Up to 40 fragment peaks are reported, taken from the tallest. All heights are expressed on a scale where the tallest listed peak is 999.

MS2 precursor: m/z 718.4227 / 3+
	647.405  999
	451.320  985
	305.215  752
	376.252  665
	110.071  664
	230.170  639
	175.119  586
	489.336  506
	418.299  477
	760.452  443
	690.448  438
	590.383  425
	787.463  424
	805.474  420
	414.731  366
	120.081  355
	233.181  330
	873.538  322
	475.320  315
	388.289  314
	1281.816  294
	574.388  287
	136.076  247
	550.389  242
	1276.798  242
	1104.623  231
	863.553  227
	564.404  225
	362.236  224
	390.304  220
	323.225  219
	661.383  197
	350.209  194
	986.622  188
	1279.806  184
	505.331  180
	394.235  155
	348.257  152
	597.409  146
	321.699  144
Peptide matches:
1) (tmtpro)-LQDFDK(tmtpro)SNPIVLR | fairly high
Chemical formula: C85[13C]14H163N21[15N]4O27 | Theoretical neutral mass: 2152.2501 Da | Precursor mass error: -1.8 ppm | Intensity explained: 19% | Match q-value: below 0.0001 | Protein match: Glutamate carboxypeptidase 2 (FOLH1, Q04609) | Taxon: Homo sapiens | Order not fixed by the main ion series: Q2-D3, F4-N8, P9-L12
Peak annotations: 120.081 imm. F, 175.119 y1, 305.215 tag ion, 390.304 a1, 418.299 b1, 597.409 y5, 661.383 b3

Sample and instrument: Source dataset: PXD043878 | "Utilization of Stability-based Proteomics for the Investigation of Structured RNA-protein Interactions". The biological source of the sample is Homo sapiens. Sample conditions: strain: LNCaP; material: nuclear lysate. The peptides come from proteins digested with trypsin. For these measurements the instrument was Orbitrap Exploris 480 and fragmentation was done by HCD.